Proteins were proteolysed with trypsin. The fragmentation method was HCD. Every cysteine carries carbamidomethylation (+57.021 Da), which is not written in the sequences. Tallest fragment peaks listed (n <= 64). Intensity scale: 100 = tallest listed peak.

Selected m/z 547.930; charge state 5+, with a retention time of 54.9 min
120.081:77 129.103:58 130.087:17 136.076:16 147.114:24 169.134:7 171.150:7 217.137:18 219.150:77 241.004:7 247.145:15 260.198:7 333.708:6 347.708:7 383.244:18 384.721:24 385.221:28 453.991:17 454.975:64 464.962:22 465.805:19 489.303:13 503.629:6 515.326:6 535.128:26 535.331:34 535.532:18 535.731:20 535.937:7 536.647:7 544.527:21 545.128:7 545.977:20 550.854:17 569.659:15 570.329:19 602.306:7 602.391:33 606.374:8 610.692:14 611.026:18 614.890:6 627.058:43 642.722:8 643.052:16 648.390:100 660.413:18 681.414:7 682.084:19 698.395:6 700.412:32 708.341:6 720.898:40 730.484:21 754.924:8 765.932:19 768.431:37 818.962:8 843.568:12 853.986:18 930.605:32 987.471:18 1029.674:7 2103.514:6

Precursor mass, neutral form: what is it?
2734.614 Da. Working: subtract the proton mass 1.00728 from the m/z, then multiply by 5.

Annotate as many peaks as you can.
147.114 = y1 +K, 260.198 = y2 +L, 489.303 = y4 +QT, 602.391 = y5 +I, 730.484 = y6 +K, 843.568 = y7 +L, 930.605 = y8 +S, 465.805 = y8^2, 1029.674 = y9 +V, 550.854 = y10^2 +A, 614.890 = y11^2 +Q, 610.692 = y16^3, 648.390 = y17^3 +L, 681.414 = y18^3 +V, 347.708 = b5^2, 545.977 = b13^3, 853.986 = b14^2 +A, 569.659 = b14^3, 129.103 = y1-H2O, 130.087 = y1-NH3, 606.374 = y11-NH3^2, 535.128 = precursor-CH4SO^5, 544.527 = precursor-NH3^5, 120.081 = imm. F, 136.076 = imm. Y, 535.331 = precursor-CH4SO^5 isotope, 535.532 = precursor-CH4SO^5 2nd isotope, 535.731 = precursor-CH4SO^5 3rd isotope, 611.026 = y16^3 isotope

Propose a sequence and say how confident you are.
YVRKFVLM(ox)RANIQAVSLKIQTLK
Confidence in the match: firm
Runners-up: nothing close

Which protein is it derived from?
Charged multivesicular body protein 2a (CHMP2A, O43633), residues 72 to 94.

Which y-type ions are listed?
y1, y2, y4, y5, y6, y7, y8, y9, y10, y11, y16, y17 and y18.

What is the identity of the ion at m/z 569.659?
Assignment for m/z 569.659: b14^3, i.e. the first 14 residues (YVRKFVLMRANIQA), charge 3+.